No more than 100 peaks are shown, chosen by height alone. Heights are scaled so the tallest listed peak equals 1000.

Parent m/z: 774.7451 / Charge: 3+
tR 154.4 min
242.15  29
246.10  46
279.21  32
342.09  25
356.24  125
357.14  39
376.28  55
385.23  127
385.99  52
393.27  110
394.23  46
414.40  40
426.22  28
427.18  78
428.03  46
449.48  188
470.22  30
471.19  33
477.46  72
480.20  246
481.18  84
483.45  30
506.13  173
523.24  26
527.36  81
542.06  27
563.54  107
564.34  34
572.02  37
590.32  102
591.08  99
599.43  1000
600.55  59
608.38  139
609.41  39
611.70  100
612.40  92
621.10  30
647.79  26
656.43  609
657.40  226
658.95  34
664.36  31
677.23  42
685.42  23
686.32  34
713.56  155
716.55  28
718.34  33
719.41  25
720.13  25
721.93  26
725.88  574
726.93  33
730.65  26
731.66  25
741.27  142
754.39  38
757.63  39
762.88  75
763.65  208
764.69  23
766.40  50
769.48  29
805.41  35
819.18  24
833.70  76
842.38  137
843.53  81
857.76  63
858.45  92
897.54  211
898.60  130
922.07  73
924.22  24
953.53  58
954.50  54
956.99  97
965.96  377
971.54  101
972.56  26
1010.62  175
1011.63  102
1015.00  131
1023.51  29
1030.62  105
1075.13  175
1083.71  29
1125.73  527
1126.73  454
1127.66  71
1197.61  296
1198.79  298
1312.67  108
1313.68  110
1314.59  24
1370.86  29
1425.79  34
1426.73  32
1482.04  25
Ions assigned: 246.10: y2+, 385.23: b5++, 393.27: y3+, 414.40: b2+, 449.48: b6++, 480.20: y4+, 481.18: y4+ isotope, 527.36: b3+, 563.54: b8++, 590.32: y5-H2O+ or y10-H2O++, 599.43: y10++, 608.38: y5+, 609.41: y5+ isotope, 611.70: b9++, 656.43: b4+, 657.40: b4+ isotope, 713.56: y12++, 741.27: b11++, 754.39: y6-NH3+, 769.48: b5+, 842.38: y7+, 843.53: y7+ isotope, 858.45: b13++, 897.54: b6+, 922.07: b14++, 953.53: y8-H2O+, 956.99: b15-H2O++ or b15-NH3++, 965.96: b15++, 971.54: y8+, 972.56: y8+ isotope, 1010.62: b7+, 1125.73: b8+, 1126.73: b8+ isotope, 1197.61: y10+, 1312.67: y11+, 1313.68: y11+ isotope, 1425.79: y12+, 1426.73: y12+ isotope
Sequence: [TMT6plex]-ALLELQLDPEEAYQSFAR
Confidence: 0.99
Runners-up: nothing close
Calculated monoisotopic mass: 2321.2106 Da; Error: +1.2 ppm; Explained intensity: 62%; Backbone bonds with an ion: 14 of 17; Neutral mass: 2321.213 Da; Order not shown by the fragments: A1-L2, A12-Y13, A17-R18

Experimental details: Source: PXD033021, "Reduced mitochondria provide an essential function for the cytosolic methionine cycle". Species: Paratrimastix pyriformis. The sample: material: cells; tmt channels: differential centrifugation subcellular fractions (LOPIT). enzyme=trypsin. Spectra from Orbitrap Fusion, fragmentation method CID. Fragment tolerance: 0.5 m/z.